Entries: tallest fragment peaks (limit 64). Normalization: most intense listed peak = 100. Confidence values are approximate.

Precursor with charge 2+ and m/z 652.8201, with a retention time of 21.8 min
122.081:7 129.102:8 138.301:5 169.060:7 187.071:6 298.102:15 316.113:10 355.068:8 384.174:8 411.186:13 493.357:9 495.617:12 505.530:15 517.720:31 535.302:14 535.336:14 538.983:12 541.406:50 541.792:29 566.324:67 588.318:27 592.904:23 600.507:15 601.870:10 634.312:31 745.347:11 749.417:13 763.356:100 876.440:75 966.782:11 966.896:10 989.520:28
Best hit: EGELLEETTQR
Assignment confidence: 0.99
Molecular formula: C53H89N15O23 | Mass error: +0.1 ppm | Share of listed intensity explained: 42% | Bond coverage: 5 of 10 | Source protein: Uncharacterized protein (SS50377_23531, V6M586) | Taxon: Spironucleus salmonicida | Measured neutral mass: 1303.626 Da | Residues whose order the peaks leave open: E1-G2, E7-R11
Peak assignments:
m/z 169.060: b2-H2O
m/z 187.071: b2
m/z 298.102: b3-H2O
m/z 316.113: b3
m/z 411.186: b4-H2O
m/z 634.312: y5
m/z 745.347: y6-H2O
m/z 763.356: y6
m/z 876.440: y7
m/z 989.520: y8

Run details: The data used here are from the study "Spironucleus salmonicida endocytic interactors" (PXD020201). The sample under study is from Spironucleus salmonicida. Conditions of this sample: extract: native anti-HA co-immunoprecipitation eluate. Digestion enzyme: trypsin. Mass spectrometer used: Orbitrap Fusion Lumos.